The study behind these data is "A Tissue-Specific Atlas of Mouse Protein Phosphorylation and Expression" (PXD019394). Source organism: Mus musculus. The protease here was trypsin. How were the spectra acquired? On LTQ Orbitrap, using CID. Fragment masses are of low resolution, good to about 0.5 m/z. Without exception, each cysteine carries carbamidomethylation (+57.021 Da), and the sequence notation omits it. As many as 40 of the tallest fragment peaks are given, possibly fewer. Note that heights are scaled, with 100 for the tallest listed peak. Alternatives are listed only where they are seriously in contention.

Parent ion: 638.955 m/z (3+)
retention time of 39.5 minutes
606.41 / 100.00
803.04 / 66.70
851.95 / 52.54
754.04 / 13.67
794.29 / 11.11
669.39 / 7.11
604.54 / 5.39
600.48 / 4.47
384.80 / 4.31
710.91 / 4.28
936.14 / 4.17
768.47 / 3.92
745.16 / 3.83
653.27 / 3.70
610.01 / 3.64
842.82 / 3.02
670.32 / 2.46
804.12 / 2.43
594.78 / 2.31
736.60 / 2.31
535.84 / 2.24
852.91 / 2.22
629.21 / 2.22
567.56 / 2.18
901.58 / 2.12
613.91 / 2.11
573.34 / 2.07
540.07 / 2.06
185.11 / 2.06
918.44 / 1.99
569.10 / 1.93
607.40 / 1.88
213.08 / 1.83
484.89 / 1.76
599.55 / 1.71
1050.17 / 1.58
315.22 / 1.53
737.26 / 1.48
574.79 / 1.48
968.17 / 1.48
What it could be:
1. LVDS(ph)DGS(ph)LAEVPKEAPK [99%]
Formula: C76H129N19O34P2
Calculated monoisotopic mass: 1913.8425 Da
Matched intensity: 80%
Cleavages seen: 9 of 16
Protein: Metalloreductase STEAP3 (Steap3, Q8CI59)
Organism: Mus musculus
Observed mass: 1913.843 Da
Order not fixed by the main ion series: G6-E10, P12-K13, A15-K17
Fragment ions: 315.22 = y3, 669.39 = y6, 768.47 = y7, 384.80 = y7²⁺, 653.27 = y12²⁺, 710.91 = y13²⁺, 794.29 = y14²⁺, 851.95 = y15²⁺, 901.58 = y16²⁺, 736.60 = b13²⁺, 604.54 = y12-H3PO4²⁺, 803.04 = y15-H3PO4²⁺, 842.82 = y15-H2O²⁺, 185.11 = a2, 606.41 = precursor-H3PO4³⁺, 670.32 = y6 13C